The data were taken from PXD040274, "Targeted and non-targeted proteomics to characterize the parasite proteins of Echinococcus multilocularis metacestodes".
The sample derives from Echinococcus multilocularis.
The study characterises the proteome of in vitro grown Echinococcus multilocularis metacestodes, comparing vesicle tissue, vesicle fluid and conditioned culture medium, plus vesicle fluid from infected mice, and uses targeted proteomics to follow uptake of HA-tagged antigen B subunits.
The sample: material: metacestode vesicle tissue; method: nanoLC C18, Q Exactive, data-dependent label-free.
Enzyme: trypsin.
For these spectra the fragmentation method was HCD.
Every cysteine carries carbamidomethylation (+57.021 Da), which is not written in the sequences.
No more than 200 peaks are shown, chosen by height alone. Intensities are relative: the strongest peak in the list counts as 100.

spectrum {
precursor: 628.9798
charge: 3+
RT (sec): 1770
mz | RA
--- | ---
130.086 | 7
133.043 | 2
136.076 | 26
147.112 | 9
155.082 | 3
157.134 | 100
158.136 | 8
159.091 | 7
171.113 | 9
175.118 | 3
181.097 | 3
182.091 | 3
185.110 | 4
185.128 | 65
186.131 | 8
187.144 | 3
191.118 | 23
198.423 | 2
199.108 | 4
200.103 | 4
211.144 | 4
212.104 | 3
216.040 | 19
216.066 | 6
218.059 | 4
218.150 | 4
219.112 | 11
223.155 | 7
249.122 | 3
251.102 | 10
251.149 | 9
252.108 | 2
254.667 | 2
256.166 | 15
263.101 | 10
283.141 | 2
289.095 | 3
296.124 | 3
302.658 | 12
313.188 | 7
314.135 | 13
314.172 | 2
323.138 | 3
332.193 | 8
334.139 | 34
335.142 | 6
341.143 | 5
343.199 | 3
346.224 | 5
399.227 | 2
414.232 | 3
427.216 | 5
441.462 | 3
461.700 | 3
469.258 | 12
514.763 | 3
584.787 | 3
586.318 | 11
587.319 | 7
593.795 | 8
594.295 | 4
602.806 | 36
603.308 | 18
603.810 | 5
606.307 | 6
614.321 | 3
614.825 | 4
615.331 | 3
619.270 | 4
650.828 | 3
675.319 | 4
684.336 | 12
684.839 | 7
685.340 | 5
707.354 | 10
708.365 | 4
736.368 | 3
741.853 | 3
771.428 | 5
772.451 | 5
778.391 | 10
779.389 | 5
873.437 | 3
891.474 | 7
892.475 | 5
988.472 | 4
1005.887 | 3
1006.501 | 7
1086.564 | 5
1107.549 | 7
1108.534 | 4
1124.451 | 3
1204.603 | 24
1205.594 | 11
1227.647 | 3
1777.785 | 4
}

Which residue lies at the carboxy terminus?
K (lysine).

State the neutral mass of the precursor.
1883.918 Da, which is the difference m/z − 1.00728 multiplied by 3.

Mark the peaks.
130.086: y1-17, 136.076: imm Y, 147.112: y1, 157.134: a2, 158.136: a2 13C, 171.113: internal PT-28, 181.097: internal PT-18, 185.128: b2, 186.131: b2 13C, 191.118: internal AF-28, 199.108: internal PT, 218.150: y2, 219.112: internal AF, 252.108: internal HN, 256.166: b3, 263.101: internal FD, 296.124: internal PTD-18, 314.135: internal PTD, 332.193: y3, 334.139: internal AFD, 335.142: internal AFD 13C, 427.216: internal PTDL, 469.258: y4, 593.795: y11-18^2, 594.295: y11-18^2 13C, 602.806: y11^2, 603.308: y11^2 13C, 603.810: y11^2 13C2, 606.307: y5, 675.319: y12-18^2, 684.336: y12^2, 684.839: y12^2 13C, 685.340: y12^2 13C2, 707.354: y6, 741.853: y13^2, 778.391: b7, 779.389: b7 13C, 891.474: y8, 892.475: y8 13C, 1006.501: y9, 1107.549: b10, 1204.603: y11

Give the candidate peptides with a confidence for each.
ALAFDYPTDLATHHNAK - almost certain

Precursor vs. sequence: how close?
Error in ppm: +0.5 (calculated m/z 628.9795).